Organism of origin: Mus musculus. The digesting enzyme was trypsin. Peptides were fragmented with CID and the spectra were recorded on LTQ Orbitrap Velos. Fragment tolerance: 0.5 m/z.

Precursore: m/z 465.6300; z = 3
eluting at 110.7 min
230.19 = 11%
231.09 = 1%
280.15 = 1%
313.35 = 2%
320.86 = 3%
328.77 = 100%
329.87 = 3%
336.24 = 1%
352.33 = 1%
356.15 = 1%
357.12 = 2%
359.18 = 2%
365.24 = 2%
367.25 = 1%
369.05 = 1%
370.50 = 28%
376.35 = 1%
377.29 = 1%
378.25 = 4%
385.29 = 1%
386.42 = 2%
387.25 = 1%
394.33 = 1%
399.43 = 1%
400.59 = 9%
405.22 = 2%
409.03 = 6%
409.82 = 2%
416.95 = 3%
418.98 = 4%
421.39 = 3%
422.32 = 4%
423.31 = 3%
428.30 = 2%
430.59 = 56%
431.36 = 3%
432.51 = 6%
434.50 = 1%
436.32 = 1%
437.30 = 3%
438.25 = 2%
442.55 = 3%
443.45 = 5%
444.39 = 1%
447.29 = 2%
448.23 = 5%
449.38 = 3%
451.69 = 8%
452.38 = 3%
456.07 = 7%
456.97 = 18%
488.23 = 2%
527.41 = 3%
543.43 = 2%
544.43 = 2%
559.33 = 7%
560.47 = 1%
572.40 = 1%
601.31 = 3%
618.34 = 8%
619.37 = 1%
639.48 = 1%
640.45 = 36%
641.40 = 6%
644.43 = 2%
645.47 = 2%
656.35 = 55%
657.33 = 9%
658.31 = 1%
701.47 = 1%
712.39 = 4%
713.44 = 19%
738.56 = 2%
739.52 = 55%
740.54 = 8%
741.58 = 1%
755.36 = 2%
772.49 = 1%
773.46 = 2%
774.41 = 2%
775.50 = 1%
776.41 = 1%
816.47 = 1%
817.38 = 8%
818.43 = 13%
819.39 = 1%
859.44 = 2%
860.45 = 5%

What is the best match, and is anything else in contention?
[TMT6plex]-ILALVPPWTR (confidence 0.90)

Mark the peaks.
y5++ (328.77), b5++ (370.50), y6++ (378.25), a2+ (428.30), b3+ (527.41), y4+ (559.33), y4+ iso1 (560.47), b4+ (640.45), b4+ iso1 (641.40), y5+ (656.35), y5+ iso1 (657.33), b5+ (739.52), b5+ iso1 (740.54)

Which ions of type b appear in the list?
b3, b4 and b5.

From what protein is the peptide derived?
Elongator complex protein 3 (Elp3, Q9CZX0), residues 352 to 361.

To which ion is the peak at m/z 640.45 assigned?
m/z 640.45 corresponds to b4+, i.e. the first 4 residues (ILAL), charge 1+.